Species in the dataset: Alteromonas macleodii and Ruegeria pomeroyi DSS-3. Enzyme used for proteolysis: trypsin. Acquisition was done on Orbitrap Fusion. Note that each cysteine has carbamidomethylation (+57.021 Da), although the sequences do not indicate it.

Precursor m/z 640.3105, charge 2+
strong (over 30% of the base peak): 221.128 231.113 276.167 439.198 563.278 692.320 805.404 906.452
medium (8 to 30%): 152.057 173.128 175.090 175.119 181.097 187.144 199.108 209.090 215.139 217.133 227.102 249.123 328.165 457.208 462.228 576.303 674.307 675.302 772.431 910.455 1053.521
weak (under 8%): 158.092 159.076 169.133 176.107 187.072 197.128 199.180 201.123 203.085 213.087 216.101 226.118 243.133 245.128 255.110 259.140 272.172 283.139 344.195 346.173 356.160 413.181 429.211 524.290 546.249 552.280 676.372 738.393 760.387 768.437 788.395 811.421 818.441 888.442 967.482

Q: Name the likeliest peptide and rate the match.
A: EPFTLETGETR
Confidence: 0.99
Next best: -

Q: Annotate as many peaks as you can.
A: 692.320: y6 | 563.278: y5 | 805.404: y7 | 276.167: y2 | 906.452: y8 | 221.128: internal FT-CO | 231.113: internal FT-H2O | 175.119: y1 | 457.208: b4-H2O | 1053.521: y9 | 209.090: b2-H2O | 462.228: y4 | 249.123: internal FT | 674.307: y6-H2O | 187.144: internal TL-CO | 199.108: a2 | 215.139: internal TL | 227.102: b2 | 217.133: internal PF-CO | 158.092: y1-NH3 | 259.140: y2-NH3 | 245.128: internal PF | 356.160: b3-H2O | 243.133: internal LE | 197.128: internal TL-H2O | 346.173: a3 | 888.442: y8-H2O | 187.072: internal GE | 546.249: y5-NH3 | 159.076: internal TG

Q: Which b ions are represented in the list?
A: b2.

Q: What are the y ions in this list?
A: y1, y2, y4, y5, y6, y7, y8 and y9.

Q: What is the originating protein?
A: fumarylacetoacetase (hmgB, Q5LVL5, Ruegeria pomeroyi), residues 369 to 379.